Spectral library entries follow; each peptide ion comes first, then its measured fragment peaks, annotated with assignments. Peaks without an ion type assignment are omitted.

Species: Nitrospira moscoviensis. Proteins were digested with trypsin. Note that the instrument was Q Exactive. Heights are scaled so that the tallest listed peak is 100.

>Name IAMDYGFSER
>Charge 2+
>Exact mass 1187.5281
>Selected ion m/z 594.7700
84.045 6 <Imm-E-H2O>
86.097 100 <Imm-L/I>
104.053 13 <Imm-M>
112.087 6 <Imm-R-NH3>
120.080 8 <Imm-F>
136.075 23 <Imm-Y>
157.108 3 <y1-H2O>
157.133 25 <a2>
158.092 4 <y1-NH3>
175.118 25 <y1>
185.128 20 <b2>
217.081 8 <int SE>
247.075 4 <int MD>
758.344 24 <y6>
873.363 14 <y7>
1004.410 10 <y8>
1075.443 8 <y9>
//
P(correct): 99%